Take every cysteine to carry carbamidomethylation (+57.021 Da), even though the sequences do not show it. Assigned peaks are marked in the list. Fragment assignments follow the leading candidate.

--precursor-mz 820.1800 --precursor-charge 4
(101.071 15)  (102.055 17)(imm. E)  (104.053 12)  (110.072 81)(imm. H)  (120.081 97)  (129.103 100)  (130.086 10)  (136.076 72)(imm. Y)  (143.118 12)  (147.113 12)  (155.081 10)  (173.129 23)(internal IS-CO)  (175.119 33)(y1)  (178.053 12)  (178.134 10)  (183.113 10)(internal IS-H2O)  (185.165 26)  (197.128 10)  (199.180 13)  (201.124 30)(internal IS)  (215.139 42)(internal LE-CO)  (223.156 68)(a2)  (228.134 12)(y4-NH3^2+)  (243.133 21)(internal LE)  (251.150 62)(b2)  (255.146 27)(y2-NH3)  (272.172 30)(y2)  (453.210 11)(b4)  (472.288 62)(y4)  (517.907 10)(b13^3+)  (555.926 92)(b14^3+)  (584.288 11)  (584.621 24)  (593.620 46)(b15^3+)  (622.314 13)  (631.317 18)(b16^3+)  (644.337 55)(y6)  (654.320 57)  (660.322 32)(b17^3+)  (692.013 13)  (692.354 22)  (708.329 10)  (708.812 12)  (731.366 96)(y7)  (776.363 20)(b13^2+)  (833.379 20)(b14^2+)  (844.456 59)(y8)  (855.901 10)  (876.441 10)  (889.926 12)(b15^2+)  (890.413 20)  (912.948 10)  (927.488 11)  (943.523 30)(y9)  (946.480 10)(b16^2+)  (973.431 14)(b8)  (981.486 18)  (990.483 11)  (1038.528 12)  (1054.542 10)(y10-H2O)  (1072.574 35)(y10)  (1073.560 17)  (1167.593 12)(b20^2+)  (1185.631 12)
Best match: HISDLYEDLRDGHNLISLLEVLSGDSLPR at M+1
Confidence: 90%
Next best: none in contention
Mods: none; Elemental formula: C143H230N40O48; Calculated mass: 3275.6786 Da; Intensity explained: 65%; Organism: Homo sapiens; Order taken from the database: H1-I2, S3-D4, L5-D8, L9-H13, G24-D25, S26-L27

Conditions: The sample is from Homo sapiens. The sample: material: peripheral blood mononuclear cells; treatment: inflammatory stimulation plus dexamethasone; extract: nuclear proteins; method: Q Exactive LC-MS/MS. Cleavage enzyme: trypsin. Precursors were fragmented using HCD.